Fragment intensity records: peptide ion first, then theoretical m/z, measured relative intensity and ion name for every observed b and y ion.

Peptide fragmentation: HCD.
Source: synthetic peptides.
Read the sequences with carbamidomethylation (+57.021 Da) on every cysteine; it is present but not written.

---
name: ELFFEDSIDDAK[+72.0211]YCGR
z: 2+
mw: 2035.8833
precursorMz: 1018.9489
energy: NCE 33
mz_array: [175.1190, 232.1404, 243.1339, 390.2024]
intensity_array: [730, 222, 999, 242]
label: ["y1", "y2", "b2", "b3"]

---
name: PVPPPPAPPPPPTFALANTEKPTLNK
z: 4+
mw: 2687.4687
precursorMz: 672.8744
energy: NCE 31
mz_array: [147.1128, 197.1284, 261.1557, 294.1812, 350.7213, 374.2398, 391.2340, 410.2347, 415.2425, 465.7664, 475.2875, 488.2867, 522.7878, 548.9700, 558.3064, 572.3402, 581.3210, 613.6719, 614.8484, 646.0228, 656.3766, 678.3737, 700.4352, 723.9012, 734.4037, 753.4294, 822.9514, 829.4778, 850.4822, 864.4792, 871.4778, 920.0042, 930.5255, 947.5349, 968.5306, 1017.0569, 1044.5684, 1044.5876, 1115.6055, 1149.6283, 1228.6896, 1271.6888, 1299.7267, 1446.7952, 1547.8428, 1644.8955, 1644.9148, 1741.9484, 1839.0011]
intensity_array: [195, 251, 190, 53, 12, 75, 327, 55, 31, 114, 19, 202, 65, 21, 88, 456, 603, 290, 15, 298, 999, 334, 95, 26, 155, 13, 202, 99, 4, 35, 799, 684, 275, 5, 535, 94, 132, 132, 145, 9, 70, 52, 16, 12, 16, 27, 27, 23, 5]
label: ["y1", "b2", "y2", "b3", "y6^2+", "y3", "b4", "y11^3+", "y7^2+", "y8^2+", "y4", "b5", "y9^2+", "y15^3+", "y10^2+", "y5", "y16^3+", "y17^3+", "y11^2+", "y18^3+", "b7", "y19^3+", "y6", "y13^2+", "y21^3+", "b8", "y15^2+", "y7", "b9", "y25^3+", "y16^2+", "y17^2+", "y8", "b10", "y18^2+", "y19^2+", "y9", "b11", "y10", "y22^2+", "y11", "b25^2+", "y12", "y13", "y14", "y15", "b17", "y16", "y17"]

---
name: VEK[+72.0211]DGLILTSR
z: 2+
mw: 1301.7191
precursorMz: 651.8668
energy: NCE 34
mz_array: [175.1190, 229.1183, 262.1510, 363.1987, 414.2291, 429.2344, 476.2827, 537.8113, 544.2613, 589.3668, 601.2828, 602.3326, 702.4509, 714.3668, 759.4723, 874.4993, 1074.6154, 1203.6580]
intensity_array: [190, 286, 123, 339, 9, 183, 557, 60, 24, 551, 17, 15, 144, 12, 913, 999, 767, 114]
label: ["y1", "b2", "y2", "y3", "b7^2+", "b3", "y4", "y9^2+", "b4", "y5", "b5", "y10^2+", "y6", "b6", "y7", "y8", "y9", "y10"]

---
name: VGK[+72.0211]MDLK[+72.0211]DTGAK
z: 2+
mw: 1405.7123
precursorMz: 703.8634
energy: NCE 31
mz_array: [147.1128, 218.1499, 275.1714, 357.2133, 358.6860, 376.2191, 460.2402, 488.2537, 491.2460, 525.7604, 603.2807, 625.8185, 654.3292, 691.3621, 716.3647, 804.4462, 916.4808, 919.4731, 1031.5078, 1050.5135, 1132.5554, 1250.6296, 1260.6140, 1307.6511]
intensity_array: [278, 97, 154, 999, 5, 303, 234, 69, 300, 20, 123, 127, 39, 386, 28, 323, 10, 835, 35, 947, 8, 49, 4, 156]
label: ["y1", "y2", "y3", "b3", "b6^2+", "y4", "y8^2+", "b4", "y5", "y9^2+", "b5", "y10^2+", "y11^2+", "y6", "b6", "y7", "b7", "y8", "b8", "y9", "b9", "y10", "b11", "y11"]

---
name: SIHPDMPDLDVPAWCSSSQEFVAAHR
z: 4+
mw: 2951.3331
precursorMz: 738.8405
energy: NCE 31
mz_array: [175.1190, 201.1234, 277.1639, 312.1779, 338.1823, 341.1549, 350.6981, 383.2150, 435.2350, 447.1947, 454.2521, 460.2104, 479.2487, 503.7368, 522.2369, 550.2620, 553.3205, 566.2807, 578.2668, 659.3108, 681.3025, 689.8121, 700.3889, 782.8517, 818.3702, 829.4315, 866.8967, 867.8843, 893.3822, 911.4004, 916.4308, 957.4901, 1006.4662, 1030.4863, 1044.5221, 1121.4932, 1131.5542, 1200.5172, 1218.5862, 1378.6168, 1388.6515, 1564.6962]
intensity_array: [939, 587, 164, 481, 523, 38, 25, 428, 80, 28, 699, 95, 49, 41, 104, 102, 337, 58, 440, 106, 484, 250, 111, 58, 88, 260, 762, 350, 575, 66, 107, 199, 75, 338, 108, 999, 164, 32, 166, 49, 72, 68]
label: ["y1", "b2", "y5^2+", "y2", "b3", "b6^2+", "y6^2+", "y3", "b4", "b8^2+", "y4", "y12^3+", "y8^2+", "b9^2+", "y13^3+", "b5", "y5", "y10^2+", "y15^3+", "b12^2+", "b6", "y12^2+", "y6", "y13^2+", "y14^2+", "y7", "y15^2+", "b15^2+", "b8", "b16^2+", "y16^2+", "y8", "b9", "y18^2+", "y9", "b10", "y10", "b21^2+", "y11", "y12", "b13", "y13"]

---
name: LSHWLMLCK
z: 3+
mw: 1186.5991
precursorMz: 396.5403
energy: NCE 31
mz_array: [147.1128, 201.1234, 210.6174, 307.1435, 319.1765, 332.6797, 338.1823, 420.2275, 494.2488, 524.2616, 537.7648, 551.2680, 637.3456, 664.3521, 768.3862, 850.4314, 987.4903]
intensity_array: [999, 84, 55, 597, 110, 23, 310, 508, 108, 216, 343, 354, 90, 236, 68, 421, 14]
label: ["y1", "b2", "y3^2+", "y2", "b5^2+", "y5^2+", "b3", "y3", "y7^2+", "b4", "y8^2+", "y4", "b5", "y5", "b6", "y6", "y7"]

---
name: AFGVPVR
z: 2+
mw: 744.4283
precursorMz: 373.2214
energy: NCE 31
mz_array: [175.1190, 219.1128, 235.6579, 274.1874, 276.1343, 337.7029, 371.2401, 375.2027, 470.3085, 472.2554, 527.3300, 571.3239, 674.3984]
intensity_array: [390, 240, 13, 7, 180, 132, 536, 7, 51, 1, 999, 11, 168]
label: ["y1", "b2", "y4^2+", "y2", "b3", "y6^2+", "y3", "b4", "y4", "b5", "y5", "b6", "y6"]

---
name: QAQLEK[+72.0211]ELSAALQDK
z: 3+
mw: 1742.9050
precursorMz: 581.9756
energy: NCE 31
mz_array: [147.1128, 200.1030, 262.1397, 323.1819, 328.1616, 385.7058, 390.1983, 423.2400, 441.2456, 503.2824, 570.2882, 574.3195, 587.8193, 645.3566, 732.3887, 741.8936, 770.4043, 772.9119, 799.4070, 845.4727, 899.4469, 974.5153]
intensity_array: [426, 119, 225, 26, 164, 248, 104, 202, 272, 504, 253, 519, 10, 491, 999, 73, 160, 34, 6, 333, 457, 85]
label: ["y1", "b2", "y2", "y6^2+", "b3", "b6^2+", "y3", "y8^2+", "b4", "y4", "b5", "y5", "y10^2+", "y6", "y7", "b13^2+", "b6", "y13^2+", "b14^2+", "y8", "b7", "y9"]

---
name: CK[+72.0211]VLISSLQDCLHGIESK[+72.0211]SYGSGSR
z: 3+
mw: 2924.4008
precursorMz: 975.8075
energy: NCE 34
mz_array: [136.0730, 175.1190, 262.1510, 463.2259, 626.2892, 713.3213, 718.8419, 913.4374, 1000.4694, 1129.5120, 1150.5667, 1242.5961, 1299.6176, 1436.6764, 1549.7605]
intensity_array: [269, 542, 60, 161, 101, 210, 163, 265, 320, 435, 95, 186, 999, 549, 118]
label: ["imm Y", "y1", "y2", "y5", "y6", "y7", "y13^2+", "y8", "y9", "y10", "b19^2+", "y11", "y12", "y13", "y14"]

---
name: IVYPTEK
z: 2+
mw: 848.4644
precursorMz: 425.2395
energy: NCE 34
mz_array: [147.1128, 213.1598, 237.6316, 276.1554, 319.1632, 376.2231, 377.2031, 473.2758, 474.2558, 637.3192, 736.3876]
intensity_array: [281, 274, 31, 215, 15, 16, 220, 12, 999, 643, 138]
label: ["y1", "b2", "y4^2+", "y2", "y5^2+", "b3", "y3", "b4", "y4", "y5", "y6"]

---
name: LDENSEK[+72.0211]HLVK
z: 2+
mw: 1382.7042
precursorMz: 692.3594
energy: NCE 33
mz_array: [147.1128, 229.1183, 246.1812, 358.1609, 359.2653, 496.3242, 513.7825, 559.2358, 578.3038, 635.8173, 696.4403, 825.4828, 912.5149, 1025.4534, 1026.5579, 1138.5375, 1155.6005, 1237.6060, 1270.6273]
intensity_array: [865, 999, 360, 215, 272, 500, 229, 49, 88, 405, 490, 421, 700, 521, 659, 258, 416, 151, 422]
label: ["y1", "b2", "y2", "b3", "y3", "y4", "y8^2+", "b5", "y9^2+", "y10^2+", "y5", "y6", "y7", "b8", "y8", "b9", "y9", "b10", "y10"]

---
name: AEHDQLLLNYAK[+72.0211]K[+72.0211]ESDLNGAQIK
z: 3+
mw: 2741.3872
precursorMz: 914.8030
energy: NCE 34
mz_array: [147.1128, 260.1969, 338.1459, 388.2554, 453.1729, 459.2926, 516.3140, 517.7669, 581.2314, 599.2986, 630.3569, 637.8329, 694.3155, 737.8910, 743.4410, 807.3995, 858.4680, 920.4836, 945.5000, 1034.5265, 1074.5426, 1197.5898, 1268.6270, 1274.6587, 1468.7430, 1474.7748, 1545.8119]
intensity_array: [288, 189, 60, 107, 51, 111, 334, 91, 297, 184, 413, 65, 709, 59, 362, 806, 279, 547, 985, 526, 999, 482, 489, 608, 263, 307, 139]
label: ["y1", "y2", "b3", "y3", "b4", "y4", "y5", "b9^2+", "b5", "b10^2+", "y6", "y11^2+", "b6", "y12^2+", "y7", "b7", "y8", "b8", "y9", "b9", "y10", "b10", "b11", "y11", "b12", "y12", "y13"]

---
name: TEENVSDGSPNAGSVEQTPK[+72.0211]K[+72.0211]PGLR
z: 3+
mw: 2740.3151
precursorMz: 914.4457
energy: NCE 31
mz_array: [175.1190, 231.0975, 288.2030, 345.2245, 360.1401, 421.7584, 442.2773, 470.2847, 474.1831, 520.8086, 573.2515, 642.3933, 660.2835, 775.3104, 806.4387, 832.3319, 842.5094, 911.9865, 919.3640, 939.5622, 1040.6099, 1130.4596, 1168.6685, 1297.7111, 1345.5503, 1396.7794, 1444.6187, 1483.8115, 1540.8329, 1701.7198]
intensity_array: [266, 136, 12, 42, 47, 26, 939, 464, 138, 133, 329, 166, 52, 23, 29, 14, 52, 156, 150, 999, 224, 38, 148, 181, 6, 43, 6, 13, 17, 5]
label: ["y1", "b2", "y2", "y3", "b3", "y6^2+", "y4", "y7^2+", "b4", "y8^2+", "b5", "y5", "b6", "b7", "y14^2+", "b8", "y6", "y16^2+", "b9", "y7", "y8", "b11", "y9", "y10", "b14", "y11", "b15", "y12", "y13", "b17"]

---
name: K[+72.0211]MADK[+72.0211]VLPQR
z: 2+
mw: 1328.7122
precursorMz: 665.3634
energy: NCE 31
mz_array: [175.1190, 332.1638, 400.2303, 403.2010, 409.2098, 513.3143, 518.2279, 612.3828, 718.3440, 812.4988, 817.4124, 927.5258, 998.5629, 1129.6034]
intensity_array: [999, 66, 501, 96, 38, 128, 67, 292, 42, 81, 31, 59, 508, 142]
label: ["y1", "b2", "y3", "b3", "b6^2+", "y4", "b4", "y5", "b5", "y6", "b6", "y7", "y8", "y9"]